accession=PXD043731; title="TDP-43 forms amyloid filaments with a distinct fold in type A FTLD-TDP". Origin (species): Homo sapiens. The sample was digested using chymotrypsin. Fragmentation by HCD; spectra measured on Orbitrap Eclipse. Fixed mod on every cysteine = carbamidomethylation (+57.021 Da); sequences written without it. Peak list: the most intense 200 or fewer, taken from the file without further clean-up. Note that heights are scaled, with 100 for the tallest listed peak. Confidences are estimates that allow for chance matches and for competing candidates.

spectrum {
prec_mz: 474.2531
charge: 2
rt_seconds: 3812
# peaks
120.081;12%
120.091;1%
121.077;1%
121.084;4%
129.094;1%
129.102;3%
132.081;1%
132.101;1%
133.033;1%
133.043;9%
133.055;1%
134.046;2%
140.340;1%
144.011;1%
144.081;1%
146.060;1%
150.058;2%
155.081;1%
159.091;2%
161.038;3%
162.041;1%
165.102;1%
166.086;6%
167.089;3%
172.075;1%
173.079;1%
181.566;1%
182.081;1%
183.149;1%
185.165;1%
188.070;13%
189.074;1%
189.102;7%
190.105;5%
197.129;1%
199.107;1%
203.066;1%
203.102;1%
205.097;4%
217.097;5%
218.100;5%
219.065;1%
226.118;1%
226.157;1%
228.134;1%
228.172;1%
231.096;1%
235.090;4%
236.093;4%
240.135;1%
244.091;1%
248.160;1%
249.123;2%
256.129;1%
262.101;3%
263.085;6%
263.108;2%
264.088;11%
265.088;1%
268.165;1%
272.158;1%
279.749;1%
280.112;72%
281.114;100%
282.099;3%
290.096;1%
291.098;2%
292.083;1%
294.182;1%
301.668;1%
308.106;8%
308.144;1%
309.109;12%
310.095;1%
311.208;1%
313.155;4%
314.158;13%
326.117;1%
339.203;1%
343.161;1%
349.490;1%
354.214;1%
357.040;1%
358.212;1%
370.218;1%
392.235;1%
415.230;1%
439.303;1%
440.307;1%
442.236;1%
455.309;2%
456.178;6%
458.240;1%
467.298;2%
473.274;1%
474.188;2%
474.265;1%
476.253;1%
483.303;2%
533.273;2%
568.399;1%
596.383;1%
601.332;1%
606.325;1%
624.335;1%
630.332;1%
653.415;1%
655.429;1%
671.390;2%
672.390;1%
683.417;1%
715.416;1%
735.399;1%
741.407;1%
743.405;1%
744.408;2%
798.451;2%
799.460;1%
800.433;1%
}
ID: FEKAGPIW (0.90)
Chemical formula: C47H66N10O11; Bond coverage: 6 of 7; Order taken from the database: K3-A4
Fragment assignments: imm F = 120.081, imm W = 159.091, y1 = 205.097, a2 = 249.123, y3 = 415.230, b4-H2O = 458.240, b4 = 476.253, b5 = 533.273, b6 = 630.332, y6 = 671.390, y6 M+1 = 672.390, a7 = 715.416, b7 = 743.405, y7 = 800.433